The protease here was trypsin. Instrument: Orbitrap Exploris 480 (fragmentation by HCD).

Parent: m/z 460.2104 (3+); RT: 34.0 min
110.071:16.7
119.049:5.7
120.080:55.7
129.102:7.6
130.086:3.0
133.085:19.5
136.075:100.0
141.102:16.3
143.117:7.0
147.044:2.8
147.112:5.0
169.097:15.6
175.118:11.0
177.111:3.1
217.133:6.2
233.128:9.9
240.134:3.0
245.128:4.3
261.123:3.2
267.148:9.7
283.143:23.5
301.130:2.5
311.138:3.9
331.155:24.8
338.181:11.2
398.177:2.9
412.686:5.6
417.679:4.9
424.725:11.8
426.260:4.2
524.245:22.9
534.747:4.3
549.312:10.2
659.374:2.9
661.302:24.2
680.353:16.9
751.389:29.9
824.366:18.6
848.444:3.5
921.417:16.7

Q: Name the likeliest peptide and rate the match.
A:
#1 YFFPYHGEYR (confidence 0.99)

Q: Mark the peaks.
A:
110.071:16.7 H immonium
119.049:5.7 ?
120.080:55.7 F immonium
129.102:7.6 ?
130.086:3.0 ?
133.085:19.5 ?
136.075:100.0 Y immonium
141.102:16.3 ?
143.117:7.0 ?
147.044:2.8 ?
147.112:5.0 ?
169.097:15.6 ?
175.118:11.0 y1
177.111:3.1 ?
217.133:6.2 FP-CO internal
233.128:9.9 PY-CO internal
240.134:3.0 ?
245.128:4.3 FP internal
261.123:3.2 PY internal
267.148:9.7 ?
283.143:23.5 a2
301.130:2.5 YH internal
311.138:3.9 b2
331.155:24.8 y5++
338.181:11.2 y2
398.177:2.9 ?
412.686:5.6 y6++
417.679:4.9 ?
424.725:11.8 ?
426.260:4.2 ?
524.245:22.9 y4
534.747:4.3 y8++
549.312:10.2 ?
659.374:2.9 ?
661.302:24.2 y5
680.353:16.9 ?
751.389:29.9 ?
824.366:18.6 y6
848.444:3.5 ?
921.417:16.7 y7

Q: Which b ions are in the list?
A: b2.